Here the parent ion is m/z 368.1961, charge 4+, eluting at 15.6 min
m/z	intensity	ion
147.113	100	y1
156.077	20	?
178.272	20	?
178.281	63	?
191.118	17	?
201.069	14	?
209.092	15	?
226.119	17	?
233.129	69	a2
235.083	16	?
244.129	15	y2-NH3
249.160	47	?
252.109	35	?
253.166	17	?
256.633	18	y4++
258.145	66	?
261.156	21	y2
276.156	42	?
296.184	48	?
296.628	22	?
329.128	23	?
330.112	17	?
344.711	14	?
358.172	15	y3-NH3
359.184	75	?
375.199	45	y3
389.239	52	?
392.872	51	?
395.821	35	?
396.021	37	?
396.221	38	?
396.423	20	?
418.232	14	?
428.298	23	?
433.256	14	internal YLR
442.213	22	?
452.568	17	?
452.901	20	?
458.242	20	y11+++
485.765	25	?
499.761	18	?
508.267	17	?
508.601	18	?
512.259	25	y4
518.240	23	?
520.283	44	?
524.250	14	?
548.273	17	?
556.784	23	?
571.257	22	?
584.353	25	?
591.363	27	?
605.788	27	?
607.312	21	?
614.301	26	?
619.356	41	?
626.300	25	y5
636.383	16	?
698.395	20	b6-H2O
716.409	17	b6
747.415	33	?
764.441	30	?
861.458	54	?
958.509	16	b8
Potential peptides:
  PYLRSVQNHNNK (confident)
Precursor mass error: +1.2 ppm | Share of listed intensity explained: 23% | Backbone bonds with an ion: 7 of 11 | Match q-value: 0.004

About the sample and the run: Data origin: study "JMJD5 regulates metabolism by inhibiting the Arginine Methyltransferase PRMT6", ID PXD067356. Species listed for the study: Homo sapiens and Mus musculus. Sample conditions: genotype: JMJD5 catalytically dead mutant. enzyme=trypsin. Fragment spectra were generated by HCD and measured on Orbitrap Fusion Lumos.